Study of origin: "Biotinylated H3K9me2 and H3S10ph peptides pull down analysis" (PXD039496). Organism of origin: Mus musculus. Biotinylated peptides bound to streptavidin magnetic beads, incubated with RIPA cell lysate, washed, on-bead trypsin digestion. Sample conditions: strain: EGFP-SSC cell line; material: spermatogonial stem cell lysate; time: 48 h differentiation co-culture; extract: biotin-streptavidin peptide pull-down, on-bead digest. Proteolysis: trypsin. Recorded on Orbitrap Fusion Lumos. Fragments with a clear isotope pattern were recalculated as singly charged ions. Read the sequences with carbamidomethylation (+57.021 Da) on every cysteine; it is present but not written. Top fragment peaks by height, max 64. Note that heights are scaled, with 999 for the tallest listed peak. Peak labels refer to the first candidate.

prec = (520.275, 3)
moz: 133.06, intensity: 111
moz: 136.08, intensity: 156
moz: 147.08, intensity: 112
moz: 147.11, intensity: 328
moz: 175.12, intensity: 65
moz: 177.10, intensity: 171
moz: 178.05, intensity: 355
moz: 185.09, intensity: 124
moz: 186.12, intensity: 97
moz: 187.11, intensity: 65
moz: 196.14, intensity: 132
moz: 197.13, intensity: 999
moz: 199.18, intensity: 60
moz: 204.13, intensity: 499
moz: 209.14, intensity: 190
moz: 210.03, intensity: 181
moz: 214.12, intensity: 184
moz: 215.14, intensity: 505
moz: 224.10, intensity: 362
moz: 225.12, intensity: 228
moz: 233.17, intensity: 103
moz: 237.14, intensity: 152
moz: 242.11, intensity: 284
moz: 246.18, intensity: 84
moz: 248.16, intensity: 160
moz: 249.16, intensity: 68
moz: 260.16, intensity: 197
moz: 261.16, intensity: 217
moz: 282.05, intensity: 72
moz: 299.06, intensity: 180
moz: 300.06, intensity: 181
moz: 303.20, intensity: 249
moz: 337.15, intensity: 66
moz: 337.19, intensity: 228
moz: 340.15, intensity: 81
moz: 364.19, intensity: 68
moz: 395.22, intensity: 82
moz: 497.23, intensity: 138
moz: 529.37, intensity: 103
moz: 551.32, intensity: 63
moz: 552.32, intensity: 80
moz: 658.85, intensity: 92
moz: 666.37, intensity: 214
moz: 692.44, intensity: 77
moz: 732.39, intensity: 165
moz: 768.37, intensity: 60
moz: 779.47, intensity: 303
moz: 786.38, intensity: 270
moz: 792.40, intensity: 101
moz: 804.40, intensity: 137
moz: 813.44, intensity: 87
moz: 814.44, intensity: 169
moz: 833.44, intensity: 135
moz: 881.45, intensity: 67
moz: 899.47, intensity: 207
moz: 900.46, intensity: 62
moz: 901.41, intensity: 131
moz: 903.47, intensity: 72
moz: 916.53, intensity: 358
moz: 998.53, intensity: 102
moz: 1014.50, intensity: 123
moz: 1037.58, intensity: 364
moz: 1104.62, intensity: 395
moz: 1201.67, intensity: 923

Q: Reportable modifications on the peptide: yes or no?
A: No, none to report.

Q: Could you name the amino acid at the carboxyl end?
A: Lysine, written K.

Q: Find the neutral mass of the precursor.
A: From (m/z − 1.00728) × 3 we get 1557.803 Da.

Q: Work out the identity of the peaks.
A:
  1201.67 y11+
  215.14 a2+
  204.13 y2+
  1104.62 y10+
  916.53 y8+
  147.11 y1+
  779.47 y7+
  303.20 y3+
  225.12 b2-H2O+
  136.08 Imm-Y
  529.37 y5+
  186.12 y2-H2O+
  658.85 y12++
  340.15 b3-H2O+
  692.44 y6+
  364.19 internal-SYL
  187.11 y2-NH3+

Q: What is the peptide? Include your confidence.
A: EIDPSTHSYLLVGK - 0.99

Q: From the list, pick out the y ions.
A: y1, y2, y3, y5, y6, y7, y8, y10, y11 and y12.

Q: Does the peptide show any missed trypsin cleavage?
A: None.

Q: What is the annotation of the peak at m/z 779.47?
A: The annotation at m/z 779.47 is y7+, which stands for the last 7 residues (SYLLVGK), charge 1+.